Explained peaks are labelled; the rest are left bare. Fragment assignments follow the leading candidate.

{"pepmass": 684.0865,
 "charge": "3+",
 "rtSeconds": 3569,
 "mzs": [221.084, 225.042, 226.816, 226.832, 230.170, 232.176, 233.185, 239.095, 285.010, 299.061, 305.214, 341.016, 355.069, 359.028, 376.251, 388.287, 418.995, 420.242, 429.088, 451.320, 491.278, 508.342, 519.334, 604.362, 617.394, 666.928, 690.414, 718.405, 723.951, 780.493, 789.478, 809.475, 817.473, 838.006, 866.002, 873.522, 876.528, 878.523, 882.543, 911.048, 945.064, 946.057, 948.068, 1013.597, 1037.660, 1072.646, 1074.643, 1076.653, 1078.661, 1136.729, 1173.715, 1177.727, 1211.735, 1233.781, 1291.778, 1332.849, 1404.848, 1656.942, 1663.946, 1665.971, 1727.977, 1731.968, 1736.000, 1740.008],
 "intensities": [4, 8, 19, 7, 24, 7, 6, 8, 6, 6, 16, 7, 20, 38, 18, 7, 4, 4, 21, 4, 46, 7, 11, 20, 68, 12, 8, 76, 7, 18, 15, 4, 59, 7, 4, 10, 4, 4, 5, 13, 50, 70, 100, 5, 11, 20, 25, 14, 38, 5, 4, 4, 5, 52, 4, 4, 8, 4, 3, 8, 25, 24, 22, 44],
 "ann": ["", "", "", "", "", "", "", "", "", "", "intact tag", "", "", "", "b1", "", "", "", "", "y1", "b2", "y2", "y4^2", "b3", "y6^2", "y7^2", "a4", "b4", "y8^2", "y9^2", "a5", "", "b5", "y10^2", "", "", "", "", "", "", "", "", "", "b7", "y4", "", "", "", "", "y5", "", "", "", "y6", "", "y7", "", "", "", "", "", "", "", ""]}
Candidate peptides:
1) [+304.2071]-ADLNVPVK[+304.2071]D[-18.0106]GK[+304.2071] (90%)
Modifications: a TMTpro tag on the N-terminus, a TMTpro tag on K8, dehydration on D9 and a TMTpro tag on K11; Elemental formula: C74[13C]21H159N17[15N]6O25; Calculated monoisotopic mass: 2049.2404 Da; Mass error: -1.3 ppm; Explained intensity: 40%; Cleavages seen: 9 of 10; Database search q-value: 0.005; Order taken from the database: K8-D9

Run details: Cleavage enzyme: trypsin. Instrument | Orbitrap Fusion Lumos.